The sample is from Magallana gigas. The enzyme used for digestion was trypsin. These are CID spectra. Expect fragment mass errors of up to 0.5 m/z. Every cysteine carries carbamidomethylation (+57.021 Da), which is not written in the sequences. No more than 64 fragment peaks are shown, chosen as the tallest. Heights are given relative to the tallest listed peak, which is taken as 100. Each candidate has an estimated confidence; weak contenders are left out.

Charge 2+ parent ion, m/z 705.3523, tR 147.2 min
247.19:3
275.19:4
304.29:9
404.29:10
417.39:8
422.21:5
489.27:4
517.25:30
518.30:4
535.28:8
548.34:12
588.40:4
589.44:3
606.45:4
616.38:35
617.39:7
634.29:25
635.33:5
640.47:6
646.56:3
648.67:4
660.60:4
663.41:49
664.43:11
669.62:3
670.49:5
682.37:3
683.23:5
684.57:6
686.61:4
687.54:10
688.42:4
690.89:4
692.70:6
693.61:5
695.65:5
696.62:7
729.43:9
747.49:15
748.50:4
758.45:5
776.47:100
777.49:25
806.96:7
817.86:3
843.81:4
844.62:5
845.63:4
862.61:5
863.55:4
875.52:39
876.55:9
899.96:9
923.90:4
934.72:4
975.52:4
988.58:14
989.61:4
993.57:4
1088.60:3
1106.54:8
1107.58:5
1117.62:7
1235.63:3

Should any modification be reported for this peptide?
No, none to report.

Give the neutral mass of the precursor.
1408.690 Da, where the mass equals 2 times (m/z − 1.00728).

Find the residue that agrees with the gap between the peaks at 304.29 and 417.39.
Delta = 113.10; match: leucine or isoleucine (L/I) (residue mass 113.08).

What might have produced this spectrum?
EYELVLDMLER
How sure: 99%

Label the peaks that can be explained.
275.19 = b2-H2O, 304.29 = y2, 404.29 = b3-H2O, 417.39 = y3, 422.21 = b3, 517.25 = b4-H2O, 535.28 = b4, 548.34 = y4, 616.38 = b5-H2O, 617.39 = b5-H2O M+1, 634.29 = b5, 635.33 = b5 M+1, 663.41 = y5, 664.43 = y5 M+1, 729.43 = b6-H2O, 747.49 = b6, 748.50 = b6 M+1, 758.45 = y6-H2O, 776.47 = y6, 777.49 = y6 M+1, 862.61 = b7, 875.52 = y7, 876.55 = y7 M+1, 975.52 = b8-H2O, 988.58 = y8, 989.61 = y8 M+1, 993.57 = b8, 1088.60 = b9-H2O, 1106.54 = b9, 1107.58 = b9 M+1, 1117.62 = y9, 1235.63 = b10

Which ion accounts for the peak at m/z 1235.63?
The peak at m/z 1235.63 is assigned to b10, which represents the first 10 residues (EYELVLDMLE), charge 1+.

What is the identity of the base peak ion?
m/z: 776.47 | Ion: y6 | Description: the last 6 residues (LDMLER), charge 1+